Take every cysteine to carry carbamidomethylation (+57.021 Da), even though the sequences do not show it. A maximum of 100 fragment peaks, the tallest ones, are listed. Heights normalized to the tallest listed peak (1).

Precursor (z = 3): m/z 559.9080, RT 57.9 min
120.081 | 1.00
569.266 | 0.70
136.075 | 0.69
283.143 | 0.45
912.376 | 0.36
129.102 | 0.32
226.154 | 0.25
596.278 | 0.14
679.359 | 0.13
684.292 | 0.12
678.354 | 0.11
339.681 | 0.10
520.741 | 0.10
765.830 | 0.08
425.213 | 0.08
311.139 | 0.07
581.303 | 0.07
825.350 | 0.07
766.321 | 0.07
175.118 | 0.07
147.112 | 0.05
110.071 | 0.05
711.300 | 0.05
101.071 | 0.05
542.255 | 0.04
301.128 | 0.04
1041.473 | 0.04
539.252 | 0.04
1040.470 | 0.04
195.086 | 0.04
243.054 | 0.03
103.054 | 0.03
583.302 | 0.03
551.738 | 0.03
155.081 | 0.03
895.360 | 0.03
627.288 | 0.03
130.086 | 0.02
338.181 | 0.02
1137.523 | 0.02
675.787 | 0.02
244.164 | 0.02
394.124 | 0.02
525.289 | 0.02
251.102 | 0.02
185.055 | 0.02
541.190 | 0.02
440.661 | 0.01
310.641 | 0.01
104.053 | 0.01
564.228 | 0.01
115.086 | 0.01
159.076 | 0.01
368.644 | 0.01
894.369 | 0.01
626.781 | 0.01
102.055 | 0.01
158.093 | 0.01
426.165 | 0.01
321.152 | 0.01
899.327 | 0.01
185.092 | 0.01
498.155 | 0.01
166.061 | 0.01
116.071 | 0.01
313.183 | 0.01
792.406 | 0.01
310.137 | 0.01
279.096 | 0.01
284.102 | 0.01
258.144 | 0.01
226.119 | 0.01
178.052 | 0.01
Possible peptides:
1) FYDDPKSNDGNSYR - firm, 99%
Mods: none | Formula: C72H100N20O27 | Calculated mass: 1676.7067 Da | Precursor error: -2.7 ppm | Intensity explained: 74% | Bonds covered: 13 of 13 | Protein match: NADH dehydrogenase [ubiquinone] 1 alpha subcomplex subunit 10, mitochondrial (Ndufa10, Q99LC3) | Precursor neutral mass: 1676.702 Da | Order taken from the database: none
Assignments:
immonium F 120.081
immonium Y 136.075
y1-NH3 158.093
y1 175.118
int PK 226.154
int SY 251.102
int YD 279.096
a2 283.143
b2 311.139
int PKS 313.183
y2-NH3 321.152
y2 338.181
int YDD 394.124
y3 425.213
b3 426.165
y9++ 520.741
y4 539.252
b4 541.190
int PKSND 542.255
y10++ 569.266
y5 596.278
y11++ 626.781
y12++ 684.292
y6 711.300
y13++ 765.830
y7 825.350
y8-H2O 894.369
y8 912.376
y9 1040.470
y9 M+1 1041.473
y10 1137.523

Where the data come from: The study's record names Homo sapiens and Mus musculus. Conditions of this sample: material: heart; time: adult (90 days); extract: mitochondria-enriched protein extract. The digest was prepared with trypsin. The instrument in this experiment was Q Exactive.